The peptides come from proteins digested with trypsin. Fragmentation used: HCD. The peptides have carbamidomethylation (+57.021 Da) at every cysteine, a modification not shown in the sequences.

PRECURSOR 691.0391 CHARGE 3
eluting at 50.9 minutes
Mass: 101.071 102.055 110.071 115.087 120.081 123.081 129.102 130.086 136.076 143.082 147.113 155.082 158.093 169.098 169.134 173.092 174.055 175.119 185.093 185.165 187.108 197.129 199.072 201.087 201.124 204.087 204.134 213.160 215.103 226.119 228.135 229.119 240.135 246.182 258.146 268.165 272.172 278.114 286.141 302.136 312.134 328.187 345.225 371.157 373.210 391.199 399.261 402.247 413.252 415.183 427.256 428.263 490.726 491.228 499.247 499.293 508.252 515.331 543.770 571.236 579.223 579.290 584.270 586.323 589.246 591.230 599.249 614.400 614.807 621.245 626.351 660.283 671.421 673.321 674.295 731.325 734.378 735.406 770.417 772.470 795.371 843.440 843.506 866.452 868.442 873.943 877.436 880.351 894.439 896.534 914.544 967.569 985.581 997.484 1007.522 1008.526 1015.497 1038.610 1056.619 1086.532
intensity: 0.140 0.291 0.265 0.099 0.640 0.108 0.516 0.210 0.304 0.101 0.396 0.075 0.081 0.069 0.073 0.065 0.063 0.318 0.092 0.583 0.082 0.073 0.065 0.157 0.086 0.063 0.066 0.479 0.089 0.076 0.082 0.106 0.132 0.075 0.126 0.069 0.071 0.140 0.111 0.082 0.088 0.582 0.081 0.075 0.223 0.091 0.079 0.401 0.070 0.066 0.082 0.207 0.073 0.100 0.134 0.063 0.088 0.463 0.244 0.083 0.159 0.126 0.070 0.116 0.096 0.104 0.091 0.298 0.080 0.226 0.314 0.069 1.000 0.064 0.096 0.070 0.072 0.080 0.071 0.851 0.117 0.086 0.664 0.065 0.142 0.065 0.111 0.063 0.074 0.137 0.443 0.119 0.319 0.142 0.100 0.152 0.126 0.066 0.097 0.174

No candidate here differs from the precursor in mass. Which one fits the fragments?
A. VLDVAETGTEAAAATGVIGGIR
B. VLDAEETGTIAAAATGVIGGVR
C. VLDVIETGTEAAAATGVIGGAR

A

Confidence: 99%
Annotation: y1 175.119, y3 345.225, y4 402.247, y5 515.331, y6 614.400, y7 671.421, y8 772.470, y9 843.506, y10 914.544, y11 985.581, y12 1056.619, b2 213.160, b3 328.187, b4 427.256, b10 1015.497, b11 1086.532, y1-NH3 158.093, y9-H2O^2 413.252, y10-H2O 896.534, y11-H2O 967.569, y12-H2O 1038.610, b9-H2O 868.442, b10-H2O 997.484, a2 185.165, a4 399.261, int(AA-CO) 115.087, int(AA) 143.082, int(AT-H2O) 155.082, int(AT) 173.092, int(DV-CO) 187.108, int(AE) 201.087, int(LD-CO) 201.124, int(DV) 215.103, int(IGG) 228.135, int(LD) 229.119, int(TGV-H2O) 240.135, int(TGV) 258.146, int(DVA) 286.141, int(AET) 302.136, int(DVAE) 415.183, immonium E 102.055